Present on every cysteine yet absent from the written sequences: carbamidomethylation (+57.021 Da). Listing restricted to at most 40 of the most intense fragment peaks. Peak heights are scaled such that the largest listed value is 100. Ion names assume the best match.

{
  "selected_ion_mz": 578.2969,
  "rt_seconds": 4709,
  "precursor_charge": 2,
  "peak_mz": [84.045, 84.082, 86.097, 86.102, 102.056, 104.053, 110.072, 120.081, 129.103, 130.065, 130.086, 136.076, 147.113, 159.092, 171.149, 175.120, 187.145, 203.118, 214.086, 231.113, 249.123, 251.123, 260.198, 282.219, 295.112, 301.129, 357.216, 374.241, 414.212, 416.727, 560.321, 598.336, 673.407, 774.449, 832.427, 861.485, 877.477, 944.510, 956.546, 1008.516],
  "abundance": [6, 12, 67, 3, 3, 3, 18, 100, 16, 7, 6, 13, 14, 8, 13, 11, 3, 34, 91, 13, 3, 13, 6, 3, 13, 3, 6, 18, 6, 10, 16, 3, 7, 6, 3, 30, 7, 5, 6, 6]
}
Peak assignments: 84.08 (K-17 immonium), 86.10 (L/I immonium), 104.05 (M immonium), 120.08 (F immonium), 129.10 (y1-18), 130.09 (y1-17), 147.11 (y1), 159.09 (W immonium), 231.11 (b2-64), 260.20 (y2), 295.11 (b2), 301.13 (int(WN)), 357.22 (y3-17), 374.24 (y3), 414.21 (int(LWN)), 560.32 (y4), 673.41 (y5), 774.45 (y6), 861.49 (y7), 1008.52 (y8)
Hits:
#1 FM(ox)STLWNLK (prob. 99%)
Mods: oxidation on M2; Elemental formula: C54H82N12O14S; Calculated mass: 1154.5794 Da; Precursor error: -0.1 ppm; Cleavages seen: 8 of 8; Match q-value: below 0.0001; Protein's organism: Paracoccus denitrificans

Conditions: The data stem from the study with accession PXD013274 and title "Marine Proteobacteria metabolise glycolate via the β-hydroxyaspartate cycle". The sample derives from Paracoccus denitrificans PD1222. Conditions of this sample: strain: PD1222; material: cells; time: mid-exponential phase; extract: SDS lysate, tryptic peptides (SP3). Proteins were digested with trypsin. Tandem mass spectra were obtained on Q Exactive.